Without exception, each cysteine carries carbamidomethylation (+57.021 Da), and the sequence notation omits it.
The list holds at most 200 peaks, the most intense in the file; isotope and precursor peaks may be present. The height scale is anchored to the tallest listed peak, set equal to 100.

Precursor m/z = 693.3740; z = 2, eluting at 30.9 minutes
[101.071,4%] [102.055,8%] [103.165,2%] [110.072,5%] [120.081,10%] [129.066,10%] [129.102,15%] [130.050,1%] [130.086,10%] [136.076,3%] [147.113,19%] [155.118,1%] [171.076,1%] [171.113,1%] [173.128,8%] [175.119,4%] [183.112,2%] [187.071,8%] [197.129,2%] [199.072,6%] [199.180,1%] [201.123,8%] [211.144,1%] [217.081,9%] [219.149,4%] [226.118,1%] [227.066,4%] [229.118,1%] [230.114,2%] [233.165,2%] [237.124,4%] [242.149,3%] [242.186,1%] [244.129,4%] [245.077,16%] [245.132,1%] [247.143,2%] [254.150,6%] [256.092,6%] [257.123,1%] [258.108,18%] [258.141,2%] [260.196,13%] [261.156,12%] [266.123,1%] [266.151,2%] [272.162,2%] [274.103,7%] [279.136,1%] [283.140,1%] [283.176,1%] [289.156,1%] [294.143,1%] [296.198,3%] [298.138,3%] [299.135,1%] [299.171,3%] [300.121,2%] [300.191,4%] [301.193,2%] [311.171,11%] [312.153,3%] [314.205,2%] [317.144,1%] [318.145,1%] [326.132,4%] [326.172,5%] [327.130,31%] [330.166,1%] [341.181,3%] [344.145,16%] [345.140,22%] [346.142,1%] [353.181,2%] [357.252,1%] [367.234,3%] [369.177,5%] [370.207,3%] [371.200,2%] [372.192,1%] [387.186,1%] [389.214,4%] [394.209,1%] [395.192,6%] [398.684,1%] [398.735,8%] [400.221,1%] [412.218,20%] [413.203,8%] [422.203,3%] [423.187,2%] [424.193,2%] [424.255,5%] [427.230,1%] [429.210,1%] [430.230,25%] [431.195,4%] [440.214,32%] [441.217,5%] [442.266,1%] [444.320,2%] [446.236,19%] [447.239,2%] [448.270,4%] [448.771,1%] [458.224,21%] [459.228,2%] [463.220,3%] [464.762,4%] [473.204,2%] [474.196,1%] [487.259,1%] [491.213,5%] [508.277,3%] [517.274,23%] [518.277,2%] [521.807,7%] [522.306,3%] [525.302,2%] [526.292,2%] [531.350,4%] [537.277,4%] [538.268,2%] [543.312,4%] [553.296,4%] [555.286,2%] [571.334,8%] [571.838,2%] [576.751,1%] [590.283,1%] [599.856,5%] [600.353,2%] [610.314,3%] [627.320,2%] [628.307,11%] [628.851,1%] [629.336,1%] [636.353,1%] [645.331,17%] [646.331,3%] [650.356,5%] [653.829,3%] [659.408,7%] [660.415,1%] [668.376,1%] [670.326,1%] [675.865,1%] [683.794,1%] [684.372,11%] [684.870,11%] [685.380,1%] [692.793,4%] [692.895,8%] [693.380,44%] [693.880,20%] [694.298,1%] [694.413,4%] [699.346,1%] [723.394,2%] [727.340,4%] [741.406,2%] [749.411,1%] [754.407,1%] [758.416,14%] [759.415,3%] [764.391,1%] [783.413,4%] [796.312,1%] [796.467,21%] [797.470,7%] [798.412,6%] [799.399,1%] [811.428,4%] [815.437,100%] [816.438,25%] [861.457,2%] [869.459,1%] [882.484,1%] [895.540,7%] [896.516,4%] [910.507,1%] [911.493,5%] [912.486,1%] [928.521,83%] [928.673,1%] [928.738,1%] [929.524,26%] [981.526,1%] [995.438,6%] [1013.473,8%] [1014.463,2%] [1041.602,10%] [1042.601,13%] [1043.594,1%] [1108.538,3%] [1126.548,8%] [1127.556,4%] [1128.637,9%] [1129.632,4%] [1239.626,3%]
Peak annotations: 147.11 is y1 +K, 261.16 is y2 +N, 389.21 is y3 +Q, 446.24 is y4 +G, 517.27 is y5 +A, 645.33 is y6 +Q, 758.42 is y7 +L, 815.44 is y8 +G, 928.52 is y9 +I, 464.76 is y9++, 1041.60 is y10 +I, 1128.64 is y11 +S, 129.07 is b2 +AG, 258.11 is b3 +E, 345.14 is b4 +S, 458.22 is b5 +I, 1239.63 is b13, 129.10 is y1-H2O, 130.09 is y1-NH3, 244.13 is y2-NH3, 429.21 is y4-NH3, 628.31 is y6-NH3, 371.20 is y7-NH3++, 798.41 is y8-NH3, 911.49 is y9-NH3, 327.13 is b4-H2O, 440.21 is b5-H2O, 553.30 is b6-H2O, 610.31 is b7-H2O, 101.07 is a2, 230.11 is a3, 317.14 is a4, 430.23 is a5, 684.37 is precursor-H2O++, 171.11 is int(IG), 173.13 is int(SI-CO), 183.11 is int(SI-H2O), 187.07 is int(GE), 199.07 is int(ES-H2O), 201.12 is int(SI), 217.08 is int(ES), 242.15 is int(LQ), 256.09 is int(GES-H2O), 257.12 is int(QAG), 274.10 is int(GES), 296.20 is int(SII-H2O), 299.17 is int(GLQ), 312.15 is int(ESI-H2O), 314.21 is int(SII), 330.17 is int(ESI), 370.21 is int(GLQA), 387.19 is int(GESI), 102.06 is imm(E), 245.13 is y2-NH3 M+1, 346.14 is b4 M+1, 441.22 is b5-H2O M+1, 447.24 is y4 M+1, 459.23 is b5 M+1, 518.28 is y5 M+1, 646.33 is y6 M+1, 684.87 is precursor-H2O++ M+1, 759.42 is y7 M+1, 816.44 is y8 M+1, 929.52 is y9 M+1, 1042.60 is y10 M+1, 1129.63 is y11 M+1
Leading candidate: AGESIIGLQAGQNK - 99%
Formula: C58H100N18O21 | Theoretical neutral mass: 1384.7310 Da | Precursor error: +1.7 ppm | Bonds covered: 12 of 13 | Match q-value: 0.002 | From protein: Calponin-homology (CH) domain-containing protein (PSYICH_LOCUS7591, A0A9P0CUG5) | Residues: 152-165 | Organism: Psylliodes chrysocephalus

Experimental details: The sample under study is from Psylliodes chrysocephalus. Conditions of this sample: material: whole body, adult females (pool of 4). The protease here was trypsin. For these measurements the instrument was Q Exactive and fragmentation was done by HCD.